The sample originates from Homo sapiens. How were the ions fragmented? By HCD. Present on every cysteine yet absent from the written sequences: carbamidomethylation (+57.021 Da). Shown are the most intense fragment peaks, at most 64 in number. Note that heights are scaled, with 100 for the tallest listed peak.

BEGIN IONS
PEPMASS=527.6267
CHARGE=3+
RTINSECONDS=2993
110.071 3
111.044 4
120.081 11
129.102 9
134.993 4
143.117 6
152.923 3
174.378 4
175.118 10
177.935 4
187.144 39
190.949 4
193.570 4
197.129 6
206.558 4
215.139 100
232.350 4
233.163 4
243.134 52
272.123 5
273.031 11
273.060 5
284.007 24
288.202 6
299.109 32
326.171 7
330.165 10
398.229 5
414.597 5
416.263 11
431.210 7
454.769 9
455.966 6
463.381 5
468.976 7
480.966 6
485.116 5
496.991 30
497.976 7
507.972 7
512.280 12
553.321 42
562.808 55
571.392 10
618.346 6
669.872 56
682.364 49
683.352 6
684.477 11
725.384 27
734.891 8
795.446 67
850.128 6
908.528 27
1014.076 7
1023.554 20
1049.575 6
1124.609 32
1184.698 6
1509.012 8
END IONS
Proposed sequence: LETLTDILEHQIR
Chance of being right: 99%
PTMs: none
Monoisotopic mass: 1579.8570 Da
Precursor mass error: +0.8 ppm
Explained intensity: 64%
Cleavages seen: 10 of 12
Source protein: Arylamine N-acetyltransferase 2 (NAT2, P11245)
Position in protein: 21-33
Observed mass: 1579.858 Da
Residues the ladder does not order: L1-E2, T3-L4
Assigned peaks: a(2) = 215.139; y(6) = 795.446; y(11)^2+ = 669.872; y(9)^2+ = 562.808; b(2) = 243.134; y(5) = 682.364; y(4) = 553.321; y(9) = 1124.609; y(12)-H2O^2+ = 725.384; y(7) = 908.528; y(8) = 1023.554; y(8)^2+ = 512.280; y(3) = 416.263; y(1) = 175.118; int(LTD) = 330.165; y(7)^2+ = 454.769; int(TLTD) = 431.210; b(3)-H2O = 326.171; y(2) = 288.202; y(6)^2+ = 398.229; imm. H = 110.071